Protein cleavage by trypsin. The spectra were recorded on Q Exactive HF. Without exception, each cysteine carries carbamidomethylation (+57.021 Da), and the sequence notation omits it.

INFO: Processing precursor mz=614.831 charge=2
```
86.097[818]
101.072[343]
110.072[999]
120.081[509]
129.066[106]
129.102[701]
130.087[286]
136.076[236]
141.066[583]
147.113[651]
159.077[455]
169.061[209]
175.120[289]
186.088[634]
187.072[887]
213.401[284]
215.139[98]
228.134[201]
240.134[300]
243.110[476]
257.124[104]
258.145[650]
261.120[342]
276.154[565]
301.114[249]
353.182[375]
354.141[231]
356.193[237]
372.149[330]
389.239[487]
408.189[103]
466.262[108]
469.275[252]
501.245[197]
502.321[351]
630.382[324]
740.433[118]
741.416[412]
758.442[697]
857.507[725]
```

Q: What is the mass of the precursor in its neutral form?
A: Neutral mass: 1227.647 Da; formula: (m/z − 1.00728) × 2.

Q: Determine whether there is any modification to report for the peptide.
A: No reportable modification.

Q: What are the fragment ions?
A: imm L/I (86.10); imm Q (101.07); y1-18 (129.10); y1-17 (130.09); y1 (147.11); a2 (159.08); b2-18 (169.06); int. GQ (186.09); b2 (187.07); int. QV (228.13); int. QQ (257.12); y2-18 (258.15); y2 (276.15); int. DGQ (301.11); b4-18 (354.14); int. QVQ (356.19); b4 (372.15); y3 (389.24); int. VQQL (469.28); y4 (502.32); y5 (630.38); y6-18 (740.43); y6-17 (741.42); y6 (758.44); y7 (857.51)

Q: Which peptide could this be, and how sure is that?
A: ADGQVQQLIEK [99%]

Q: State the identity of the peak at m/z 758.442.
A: The ion at m/z 758.442 is y6, corresponding to the last 6 residues (QQLIEK), charge 1+.